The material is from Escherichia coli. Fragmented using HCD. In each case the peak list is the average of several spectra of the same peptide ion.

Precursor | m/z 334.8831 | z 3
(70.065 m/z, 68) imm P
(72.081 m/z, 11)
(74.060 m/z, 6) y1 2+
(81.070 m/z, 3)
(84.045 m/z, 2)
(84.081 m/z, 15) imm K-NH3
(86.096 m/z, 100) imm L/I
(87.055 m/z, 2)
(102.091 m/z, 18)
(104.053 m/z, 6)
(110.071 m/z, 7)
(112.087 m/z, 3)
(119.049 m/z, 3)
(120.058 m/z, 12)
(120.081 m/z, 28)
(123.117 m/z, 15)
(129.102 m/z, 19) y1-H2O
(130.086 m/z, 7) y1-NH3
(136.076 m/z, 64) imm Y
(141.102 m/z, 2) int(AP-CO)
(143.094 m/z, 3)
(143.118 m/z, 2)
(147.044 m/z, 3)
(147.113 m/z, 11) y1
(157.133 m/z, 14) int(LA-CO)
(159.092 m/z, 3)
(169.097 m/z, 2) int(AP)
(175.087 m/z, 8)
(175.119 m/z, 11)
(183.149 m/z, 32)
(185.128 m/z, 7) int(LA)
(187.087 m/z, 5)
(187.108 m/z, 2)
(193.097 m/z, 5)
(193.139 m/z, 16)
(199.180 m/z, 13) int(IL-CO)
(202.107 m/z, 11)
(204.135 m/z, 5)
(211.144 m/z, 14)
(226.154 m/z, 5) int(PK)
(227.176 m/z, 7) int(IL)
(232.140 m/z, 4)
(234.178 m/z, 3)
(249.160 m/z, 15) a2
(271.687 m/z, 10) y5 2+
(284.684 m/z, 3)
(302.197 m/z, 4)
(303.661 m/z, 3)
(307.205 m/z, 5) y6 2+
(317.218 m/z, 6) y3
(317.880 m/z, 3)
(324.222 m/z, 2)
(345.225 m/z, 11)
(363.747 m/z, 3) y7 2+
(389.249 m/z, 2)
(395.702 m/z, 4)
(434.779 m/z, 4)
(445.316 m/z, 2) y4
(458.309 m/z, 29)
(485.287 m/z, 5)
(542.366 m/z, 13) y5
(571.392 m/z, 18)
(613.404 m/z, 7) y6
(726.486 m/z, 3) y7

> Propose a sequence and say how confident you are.
#1 YILAPKGLK (prob. 0.99)

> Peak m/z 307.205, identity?
Assignment for m/z 307.205: y6 2+, i.e. the last 6 residues (APKGLK), charge 2+.